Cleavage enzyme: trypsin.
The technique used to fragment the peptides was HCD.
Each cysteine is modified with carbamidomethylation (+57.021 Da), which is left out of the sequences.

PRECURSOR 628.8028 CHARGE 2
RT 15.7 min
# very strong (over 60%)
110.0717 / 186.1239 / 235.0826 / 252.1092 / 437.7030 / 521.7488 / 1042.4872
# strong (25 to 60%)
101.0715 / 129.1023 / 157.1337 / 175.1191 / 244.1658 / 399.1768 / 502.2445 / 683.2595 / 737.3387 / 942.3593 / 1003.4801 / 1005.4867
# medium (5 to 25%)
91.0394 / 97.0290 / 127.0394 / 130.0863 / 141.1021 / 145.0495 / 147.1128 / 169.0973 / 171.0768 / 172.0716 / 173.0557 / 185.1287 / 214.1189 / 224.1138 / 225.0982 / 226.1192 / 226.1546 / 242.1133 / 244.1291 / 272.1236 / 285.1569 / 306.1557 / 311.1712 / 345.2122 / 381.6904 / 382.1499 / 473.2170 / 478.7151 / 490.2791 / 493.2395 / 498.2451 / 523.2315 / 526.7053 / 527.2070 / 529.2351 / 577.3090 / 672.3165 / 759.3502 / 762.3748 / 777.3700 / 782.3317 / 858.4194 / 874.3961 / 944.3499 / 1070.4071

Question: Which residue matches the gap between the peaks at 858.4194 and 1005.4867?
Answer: Gap 147.0673: phenylalanine (F), residue mass 147.0684.

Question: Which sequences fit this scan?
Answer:
1. NHFVSPDDTPK	confident, 99%

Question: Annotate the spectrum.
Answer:
ion	m/z
b2	252.1092
H immonium	110.0717
b2-NH3	235.0826
y2	244.1658
y9	1005.4867
b3	399.1768
y1-H2O	129.1023
y8	858.4194
y1	147.1128
y7	759.3502
y6	672.3165
a2	224.1138
b3-NH3	382.1499
y3	345.2122
y1-NH3	130.0863
b4	498.2451
y2-H2O	226.1546
Another precursor seems to contribute: NVPAHCSPAFR [z=2] - y1 175.1191, b2 214.1189, b3 311.1712, y4 490.2791, y5 577.3090, y6 737.3387, y7 874.3961, y9 1042.4872